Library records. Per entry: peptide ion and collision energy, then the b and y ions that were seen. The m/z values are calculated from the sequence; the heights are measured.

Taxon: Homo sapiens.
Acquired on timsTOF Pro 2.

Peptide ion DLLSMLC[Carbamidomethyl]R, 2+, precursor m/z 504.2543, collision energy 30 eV
335.150	100	y2
448.234	91	y3
579.274	67	y4
666.306	57	y5
779.390	90	y6

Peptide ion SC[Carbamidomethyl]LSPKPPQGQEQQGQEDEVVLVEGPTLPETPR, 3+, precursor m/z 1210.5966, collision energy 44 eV
448.186	47	b4
545.239	41	b5
599.315	100	y5
673.334	52	b6
712.399	30	y6
910.499	65	y8
967.521	43	y9
1096.563	85	y10
1097.055	34	y20 2+
1161.537	28	b21 2+
1218.079	49	b22 2+
1267.613	47	b23 2+
1308.716	34	y12
1332.135	61	b24 2+
1516.238	43	b28 2+

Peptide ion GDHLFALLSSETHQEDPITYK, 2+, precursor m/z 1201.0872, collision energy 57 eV
411.224	37	y3
423.199	78	b4
570.267	100	b5
621.361	78	y5
641.304	71	b6
754.388	67	b7
865.430	44	y7
867.472	62	b8
954.504	56	b9
1130.548	70	y9
1665.787	85	b15

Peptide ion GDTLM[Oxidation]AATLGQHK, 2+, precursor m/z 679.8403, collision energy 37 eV
274.103	100	b3
387.187	33	b4
412.230	56	y3
469.252	100	y4
582.336	33	y5
683.383	64	y6
777.345	43	b8
972.493	99	y9
1085.577	31	y10
1186.625	25	y11

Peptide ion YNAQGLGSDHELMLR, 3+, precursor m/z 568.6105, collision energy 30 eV
278.114	63	b2
349.151	41	b3
419.243	49	y3
457.232	41	y7 2+
477.209	24	b4
500.748	52	y8 2+
529.258	17	y9 2+
532.328	84	y4
585.800	36	y10 2+
614.311	59	y11 2+
661.370	47	y5
678.340	100	y12 2+
713.859	62	y13 2+
770.880	24	y14 2+
798.429	45	y6
913.456	5	y7
1000.488	45	y8
1057.510	43	y9
1227.615	10	y11

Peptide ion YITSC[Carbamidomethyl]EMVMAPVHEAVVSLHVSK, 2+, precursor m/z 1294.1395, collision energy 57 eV
470.272	79	y4
754.308	100	b6
1068.605	93	y10
1115.457	54	b9
1186.494	29	b10
1205.664	91	y11
1401.785	44	y13